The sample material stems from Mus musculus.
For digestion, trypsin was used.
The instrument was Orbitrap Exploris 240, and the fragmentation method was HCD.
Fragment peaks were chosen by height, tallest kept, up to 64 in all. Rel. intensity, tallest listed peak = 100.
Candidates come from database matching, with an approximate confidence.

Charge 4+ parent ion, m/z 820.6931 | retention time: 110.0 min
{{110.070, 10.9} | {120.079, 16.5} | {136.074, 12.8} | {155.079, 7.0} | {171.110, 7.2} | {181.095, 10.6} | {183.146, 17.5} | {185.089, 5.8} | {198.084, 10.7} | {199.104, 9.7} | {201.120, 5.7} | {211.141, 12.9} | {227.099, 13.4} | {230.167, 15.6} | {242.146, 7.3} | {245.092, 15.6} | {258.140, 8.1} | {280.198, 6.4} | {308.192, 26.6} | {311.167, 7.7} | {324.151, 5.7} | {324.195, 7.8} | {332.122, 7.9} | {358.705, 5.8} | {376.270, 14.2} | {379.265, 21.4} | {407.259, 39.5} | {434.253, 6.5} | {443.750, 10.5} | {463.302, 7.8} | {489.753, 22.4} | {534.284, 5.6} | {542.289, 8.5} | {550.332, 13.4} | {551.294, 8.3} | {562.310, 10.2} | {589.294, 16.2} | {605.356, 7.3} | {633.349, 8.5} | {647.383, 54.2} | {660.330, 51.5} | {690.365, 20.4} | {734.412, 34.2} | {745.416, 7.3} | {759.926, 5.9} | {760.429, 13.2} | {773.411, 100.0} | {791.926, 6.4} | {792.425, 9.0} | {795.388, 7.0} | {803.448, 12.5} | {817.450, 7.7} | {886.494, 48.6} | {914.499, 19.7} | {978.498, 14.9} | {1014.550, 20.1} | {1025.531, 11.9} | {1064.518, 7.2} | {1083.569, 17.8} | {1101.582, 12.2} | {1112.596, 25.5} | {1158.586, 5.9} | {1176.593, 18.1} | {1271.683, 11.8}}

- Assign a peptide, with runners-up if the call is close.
  * [TMT6plex]-ETEALLQSIGISPEPPLVPTPM[Oxidation]SPSSK[TMT6plex] [99%]

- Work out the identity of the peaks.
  {"171.110": "internal IG", "181.095": "internal PT-H2O", "183.146": "internal PL-CO", "185.089": "internal SP", "199.104": "internal PT", "201.120": "internal SI", "211.141": "internal PL", "227.099": "internal PE", "230.167": "whole tag", "242.146": "internal LQ", "245.092": "internal PM[Oxidation]", "258.140": "internal SIG", "308.192": "internal PPL", "324.151": "internal PEP", "324.195": "y4++", "332.122": "internal PM[Oxidation]S", "358.705": "y5-H2O++", "376.270": "y1", "407.259": "internal PPLV", "463.302": "y2", "489.753": "y7++", "534.284": "internal PEPPL", "550.332": "y3", "589.294": "b3", "605.356": "internal PPLVPT", "633.349": "internal PEPPLV", "647.383": "y4", "660.330": "b4", "734.412": "y5", "745.416": "a5", "759.926": "y13-CH4SO++", "773.411": "b5", "791.926": "y13++", "792.425": "y13++ isotope", "817.450": "y6-CH4SO", "886.494": "b6", "914.499": "y7-CH4SO", "978.498": "y7", "1014.550": "b7", "1083.569": "b8-H2O", "1101.582": "b8", "1112.596": "y9-CH4SO", "1158.586": "y9-H2O", "1176.593": "y9", "1271.683": "b10"}

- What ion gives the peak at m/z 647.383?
  Peak m/z 647.383 -> y4: the last 4 residues (PSSK), charge 1+.